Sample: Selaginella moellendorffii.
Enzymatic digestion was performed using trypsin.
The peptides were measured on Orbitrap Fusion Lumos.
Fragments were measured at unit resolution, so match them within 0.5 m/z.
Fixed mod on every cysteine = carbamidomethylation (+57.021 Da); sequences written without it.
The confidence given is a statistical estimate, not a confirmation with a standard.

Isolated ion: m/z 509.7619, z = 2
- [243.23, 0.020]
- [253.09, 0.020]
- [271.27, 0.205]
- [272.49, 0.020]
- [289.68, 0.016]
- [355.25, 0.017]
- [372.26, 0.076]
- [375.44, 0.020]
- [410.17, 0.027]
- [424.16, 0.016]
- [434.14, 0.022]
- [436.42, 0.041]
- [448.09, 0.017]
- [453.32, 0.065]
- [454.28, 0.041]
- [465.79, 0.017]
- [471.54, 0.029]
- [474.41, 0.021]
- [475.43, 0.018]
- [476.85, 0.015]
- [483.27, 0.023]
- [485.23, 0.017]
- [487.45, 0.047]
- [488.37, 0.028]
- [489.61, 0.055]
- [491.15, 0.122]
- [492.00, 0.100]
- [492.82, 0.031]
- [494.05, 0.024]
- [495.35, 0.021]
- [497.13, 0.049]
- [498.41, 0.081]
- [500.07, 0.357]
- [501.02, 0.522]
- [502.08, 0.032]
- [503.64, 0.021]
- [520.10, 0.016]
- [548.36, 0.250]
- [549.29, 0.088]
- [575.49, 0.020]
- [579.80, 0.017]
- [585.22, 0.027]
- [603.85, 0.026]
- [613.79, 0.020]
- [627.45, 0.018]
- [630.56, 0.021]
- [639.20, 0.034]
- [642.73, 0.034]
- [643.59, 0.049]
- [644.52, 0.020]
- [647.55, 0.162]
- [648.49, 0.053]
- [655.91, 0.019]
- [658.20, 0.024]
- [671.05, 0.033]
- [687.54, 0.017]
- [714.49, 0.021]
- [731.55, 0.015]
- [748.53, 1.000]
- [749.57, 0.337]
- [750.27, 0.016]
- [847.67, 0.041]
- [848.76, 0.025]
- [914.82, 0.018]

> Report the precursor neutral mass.
Applying (m/z − 1.00728) × 2 yields 1017.509 Da.

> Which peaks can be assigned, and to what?
b3: 271.27
b5-18: 453.32
y5-17: 474.41
precursor-18^2: 501.02
y6: 548.36
y6 13C: 549.29
y7: 647.55
y7 13C: 648.49
y8: 748.53
y8 13C: 749.57
y9: 847.67
y9 13C: 848.76

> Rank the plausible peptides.
1. NGVTVGTEGGK, near certain